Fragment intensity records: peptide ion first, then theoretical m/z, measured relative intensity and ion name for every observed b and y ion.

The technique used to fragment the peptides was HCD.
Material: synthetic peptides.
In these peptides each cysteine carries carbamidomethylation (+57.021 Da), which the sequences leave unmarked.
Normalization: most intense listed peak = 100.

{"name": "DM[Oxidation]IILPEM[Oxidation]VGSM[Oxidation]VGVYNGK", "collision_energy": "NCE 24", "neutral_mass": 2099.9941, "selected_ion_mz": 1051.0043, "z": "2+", "peak_list": [[204.134,5,"y2"],[263.070,27,"b2"],[318.177,8,"y3"],[376.154,65,"b3"],[481.241,18,"y4"],[489.238,91,"b4"],[602.322,38,"b5"],[637.330,12,"y6"],[736.399,6,"y7"],[750.347,29,"y14++"],[806.889,20,"y15++"],[863.431,4,"y16++"],[883.434,2,"y8"],[919.973,3,"y17++"],[970.466,2,"y9"],[975.453,2,"b8"],[1027.488,13,"y10"],[1074.521,4,"b9"],[1126.556,4,"y11"],[1273.592,3,"y12"],[1464.678,3,"b13"],[1499.687,100,"y14"],[1612.771,26,"y15"],[1620.768,3,"b15"],[1725.855,4,"y16"],[1783.832,2,"b16"]]}

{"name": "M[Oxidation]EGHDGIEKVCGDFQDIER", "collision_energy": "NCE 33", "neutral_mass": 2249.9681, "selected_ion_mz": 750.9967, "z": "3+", "peak_list": [[175.119,28,"y1"],[277.085,13,"b2"],[304.162,9,"y2"],[334.107,8,"b3"],[417.246,38,"y3"],[443.174,13,"b8++"],[471.166,11,"b4"],[507.221,6,"b9++"],[532.273,18,"y4"],[556.756,16,"b10++"],[570.243,12,"y9++"],[586.193,14,"b5"],[619.777,2,"y10++"],[636.771,5,"b11++"],[643.214,6,"b6"],[660.331,21,"y5"],[665.282,2,"b12++"],[683.825,14,"y11++"],[722.795,7,"b13++"],[748.346,8,"y12++"],[756.298,22,"b7"],[807.400,51,"y6"],[833.399,18,"y14++"],[885.341,40,"b8"],[890.912,25,"y15++"],[917.872,5,"b16++"],[922.427,20,"y7"],[959.442,11,"y16++"],[979.448,75,"y8"],[987.952,22,"y17++"],[1013.436,11,"b9"],[1139.479,100,"y9"],[1238.547,30,"y10"],[1366.642,2,"y11"],[1495.685,2,"y12"]]}

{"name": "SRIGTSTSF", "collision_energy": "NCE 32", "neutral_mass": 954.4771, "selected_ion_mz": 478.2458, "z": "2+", "peak_list": [[166.086,100,"y1"],[244.140,6,"b2"],[253.118,53,"y2"],[354.166,1,"y3"],[357.224,2,"b3"],[414.246,6,"b4"],[515.294,18,"b5"],[602.326,25,"b6"],[703.373,49,"b7"],[790.405,53,"b8"]]}

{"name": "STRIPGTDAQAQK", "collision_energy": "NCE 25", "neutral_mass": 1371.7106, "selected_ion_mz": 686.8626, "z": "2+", "peak_list": [[147.113,64,"y1"],[275.171,26,"y2"],[345.188,21,"b3"],[346.208,34,"y3"],[458.272,51,"b4"],[474.267,9,"y4"],[514.262,23,"b10++"],[545.304,81,"y5"],[549.781,38,"b11++"],[592.823,9,"y11++"],[613.810,21,"b12++"],[713.394,11,"b7"],[818.400,6,"y8"],[828.421,100,"b8"],[899.458,11,"b9"],[915.453,62,"y9"],[1027.517,57,"b10"],[1028.537,36,"y10"],[1098.554,62,"b11"],[1226.612,62,"b12"]]}

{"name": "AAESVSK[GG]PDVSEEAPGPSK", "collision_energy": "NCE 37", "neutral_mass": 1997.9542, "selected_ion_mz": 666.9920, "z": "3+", "peak_list": [[143.081,28,"b2"],[147.113,2,"y1"],[234.145,3,"y2"],[243.140,5,"y5++"],[272.124,5,"b3"],[331.198,18,"y3"],[359.156,4,"b4"],[388.219,16,"y4"],[485.272,100,"y5"],[556.309,24,"y6"],[606.791,2,"y12++"],[685.352,10,"y7"],[727.860,2,"y13++"],[787.394,2,"b7"],[814.394,9,"y8"],[883.416,2,"b17++"],[901.426,21,"y9"],[1000.495,6,"y10"],[1115.521,4,"y11"],[1212.574,41,"y12"]]}

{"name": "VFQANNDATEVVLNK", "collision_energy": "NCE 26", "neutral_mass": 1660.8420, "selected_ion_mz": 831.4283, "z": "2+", "peak_list": [[147.113,13,"y1"],[247.144,39,"b2"],[261.156,50,"y2"],[374.240,81,"y3"],[375.203,60,"b3"],[446.240,23,"b4"],[473.308,68,"y4"],[560.283,8,"b5"],[572.377,23,"y5"],[608.812,2,"y11++"],[644.331,2,"y12++"],[674.326,6,"b6"],[701.419,18,"y6"],[708.360,44,"y13++"],[781.894,17,"y14++"],[789.353,5,"b7"],[802.467,33,"y7"],[860.390,3,"b8"],[873.504,30,"y8"],[961.437,2,"b9"],[988.531,35,"y9"],[1090.480,7,"b10"],[1102.574,39,"y10"],[1189.548,8,"b11"],[1216.617,76,"y11"],[1287.654,100,"y12"],[1401.701,2,"b13"],[1415.713,21,"y13"]]}

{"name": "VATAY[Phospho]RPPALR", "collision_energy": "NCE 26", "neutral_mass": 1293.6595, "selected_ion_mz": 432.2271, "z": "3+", "peak_list": [[171.113,10,"b2"],[175.119,3,"y1"],[288.203,1,"y2"],[476.742,8,"y7++"],[512.260,18,"y8++"],[553.346,4,"y5"],[562.784,100,"y9++"],[598.303,53,"y10++"]]}

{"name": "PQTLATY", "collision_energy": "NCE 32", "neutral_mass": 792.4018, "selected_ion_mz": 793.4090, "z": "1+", "peak_list": [[182.081,8,"y1"],[226.119,86,"b2"],[283.129,15,"y2"],[327.166,100,"b3"],[440.250,20,"b4"],[511.287,12,"b5"],[612.335,8,"b6"]]}

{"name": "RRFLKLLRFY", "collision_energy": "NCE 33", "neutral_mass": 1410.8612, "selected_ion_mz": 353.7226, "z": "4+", "peak_list": [[157.108,15,"b2++"],[182.081,24,"y1"],[230.643,21,"b3++"],[272.185,19,"b6+++"],[287.185,19,"b4++"],[313.210,23,"b2"],[329.150,14,"y2"],[351.232,100,"b5++"],[361.914,45,"b8+++"],[407.774,7,"b6++"],[464.316,17,"b7++"],[485.251,51,"y3"],[598.335,86,"y4"],[711.419,23,"y5"]]}

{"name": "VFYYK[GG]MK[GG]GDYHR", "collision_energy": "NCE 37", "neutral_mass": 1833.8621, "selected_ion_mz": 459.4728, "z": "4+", "peak_list": [[156.593,4,"y2++"],[175.119,47,"y1"],[238.124,11,"y3++"],[247.144,17,"b2"],[312.178,23,"y2"],[324.148,3,"y5++"],[445.217,13,"y6++"],[475.241,62,"y3"],[510.738,10,"y7++"],[590.268,15,"y4"],[594.797,2,"b7++"],[631.807,12,"y8++"],[647.290,100,"y5"],[713.338,6,"y9++"],[889.427,39,"y6"],[1020.468,49,"y7"],[1262.606,2,"y8"]]}

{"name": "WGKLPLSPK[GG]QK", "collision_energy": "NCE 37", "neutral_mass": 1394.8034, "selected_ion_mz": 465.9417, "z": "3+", "peak_list": [[147.113,34,"y1"],[243.147,5,"b4++"],[244.108,4,"b2"],[275.171,13,"y2"],[291.674,5,"b5++"],[307.685,24,"y4++"],[351.201,3,"y5++"],[372.203,9,"b3"],[440.258,9,"b8++"],[456.269,5,"y7++"],[485.287,25,"b4"],[517.309,38,"y3"],[582.340,10,"b5"],[614.362,100,"y4"],[695.424,3,"b6"],[701.394,39,"y5"],[782.456,2,"b7"],[814.478,7,"y6"],[911.531,21,"y7"]]}

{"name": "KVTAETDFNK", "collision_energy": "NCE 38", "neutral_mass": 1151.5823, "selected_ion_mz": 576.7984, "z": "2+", "peak_list": [[147.113,50,"y1"],[228.171,44,"b2"],[261.156,100,"y2"],[329.218,12,"b3"],[373.190,12,"b7++"],[400.255,12,"b4"],[408.224,100,"y3"],[523.251,37,"y4"],[529.298,12,"b5"],[624.299,50,"y5"],[745.373,25,"b7"],[753.341,25,"y6"],[824.378,31,"y7"],[925.426,100,"y8"],[1024.495,25,"y9"]]}

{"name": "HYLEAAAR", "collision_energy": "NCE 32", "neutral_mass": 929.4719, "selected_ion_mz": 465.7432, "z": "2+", "peak_list": [[175.119,18,"y1"],[246.156,2,"y2"],[301.130,48,"b2"],[317.193,3,"y3"],[343.169,1,"b6++"],[388.230,21,"y4"],[414.214,4,"b3"],[517.273,26,"y5"],[543.256,2,"b4"],[614.293,2,"b5"],[630.357,100,"y6"],[685.330,2,"b6"],[793.420,82,"y7"]]}